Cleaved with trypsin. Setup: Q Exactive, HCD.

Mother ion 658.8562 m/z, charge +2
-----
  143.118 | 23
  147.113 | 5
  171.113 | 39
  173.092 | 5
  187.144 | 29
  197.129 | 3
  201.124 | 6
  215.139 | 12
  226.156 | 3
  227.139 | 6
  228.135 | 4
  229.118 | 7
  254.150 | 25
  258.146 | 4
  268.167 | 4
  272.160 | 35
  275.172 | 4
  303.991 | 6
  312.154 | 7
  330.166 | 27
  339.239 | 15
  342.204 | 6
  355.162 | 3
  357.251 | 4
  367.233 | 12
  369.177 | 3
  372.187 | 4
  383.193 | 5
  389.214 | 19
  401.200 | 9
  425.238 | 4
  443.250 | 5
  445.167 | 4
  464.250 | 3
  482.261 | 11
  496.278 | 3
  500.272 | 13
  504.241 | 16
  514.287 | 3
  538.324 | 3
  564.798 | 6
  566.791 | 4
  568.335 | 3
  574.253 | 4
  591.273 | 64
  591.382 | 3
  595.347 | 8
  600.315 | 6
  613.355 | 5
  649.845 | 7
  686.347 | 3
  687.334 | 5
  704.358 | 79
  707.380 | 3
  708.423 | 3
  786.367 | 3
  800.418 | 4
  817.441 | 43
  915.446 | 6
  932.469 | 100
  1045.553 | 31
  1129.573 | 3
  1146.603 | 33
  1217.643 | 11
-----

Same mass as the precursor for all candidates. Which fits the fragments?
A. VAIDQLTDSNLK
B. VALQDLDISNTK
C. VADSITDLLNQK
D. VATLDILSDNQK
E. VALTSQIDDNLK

It is D, VATLDILSDNQK. Series b and y, matched ions: 4 for A, 4 for B, 6 for C, 15 for D and 5 for E.

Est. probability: 99%
Peak labels:
147.113	y1
275.172	y2
389.214	y3
504.241	y4
591.273	y5
704.358	y6
817.441	y7
932.469	y8
1045.553	y9
1146.603	y10
1217.643	y11
171.113	b2
272.160	b3
500.272	b5
613.355	b6
258.146	y2-NH3
372.187	y3-NH3
574.253	y5-NH3
686.347	y6-H2O
687.334	y6-NH3
800.418	y7-NH3
915.446	y8-NH3
1129.573	y10-NH3
564.798	y10-H2O^2
600.315	y11-H2O^2
254.150	b3-H2O
367.233	b4-H2O
482.261	b5-H2O
595.347	b6-H2O
708.423	b7-H2O
143.118	a2
649.845	precursor-H2O^2
173.092	int AT
187.144	int TL-CO
197.129	int TL-H2O
201.124	int LS
215.139	int TL
229.118	int LD
312.154	int TLD-H2O
330.166	int TLD
342.204	int LDI
401.200	int ATLD
443.250	int TLDI
445.167	int SDNQ